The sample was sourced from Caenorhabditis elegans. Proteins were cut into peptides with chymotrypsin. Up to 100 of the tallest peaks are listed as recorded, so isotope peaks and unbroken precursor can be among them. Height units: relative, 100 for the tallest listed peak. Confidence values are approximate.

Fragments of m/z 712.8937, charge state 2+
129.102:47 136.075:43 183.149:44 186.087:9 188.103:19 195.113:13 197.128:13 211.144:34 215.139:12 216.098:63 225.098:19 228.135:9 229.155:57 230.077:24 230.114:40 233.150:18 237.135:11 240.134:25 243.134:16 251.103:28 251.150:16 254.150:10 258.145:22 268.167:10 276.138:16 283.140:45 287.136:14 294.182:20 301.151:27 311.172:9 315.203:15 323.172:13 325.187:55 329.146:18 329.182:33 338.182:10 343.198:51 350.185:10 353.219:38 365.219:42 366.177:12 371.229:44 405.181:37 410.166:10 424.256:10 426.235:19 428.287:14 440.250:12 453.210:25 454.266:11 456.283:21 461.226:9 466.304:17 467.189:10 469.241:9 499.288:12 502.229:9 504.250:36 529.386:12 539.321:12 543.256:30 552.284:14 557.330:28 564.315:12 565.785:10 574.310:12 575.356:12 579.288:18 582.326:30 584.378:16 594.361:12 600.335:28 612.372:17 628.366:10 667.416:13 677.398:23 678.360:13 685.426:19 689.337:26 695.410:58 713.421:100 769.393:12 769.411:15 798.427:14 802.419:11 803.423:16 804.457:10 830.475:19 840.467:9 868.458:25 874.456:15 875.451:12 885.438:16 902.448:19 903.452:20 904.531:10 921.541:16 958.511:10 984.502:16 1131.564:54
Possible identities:
1. M[Oxidation]KEVPPVAPINTL - 0.90
Molecular formula: C64H109N15O19S | Theoretical neutral mass: 1423.7745 Da | Precursor error: -1.2 ppm | Explained intensity: 12% | Bonds covered: 6 of 12 | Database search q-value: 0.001 | Taxon: Caenorhabditis elegans | Precursor neutral mass: 1423.773 Da
Labelled peaks: 405.181: b3; 504.250: b4; 329.182: y3-H2O; 557.330: y5; 868.458: b8; 233.150: y2; 921.541: y9; 276.138: b2; 440.250: b4-CH4SO; 539.321: y5-H2O; 215.139: y2-H2O; 628.366: y6; 804.457: b8-CH4SO; 840.467: a8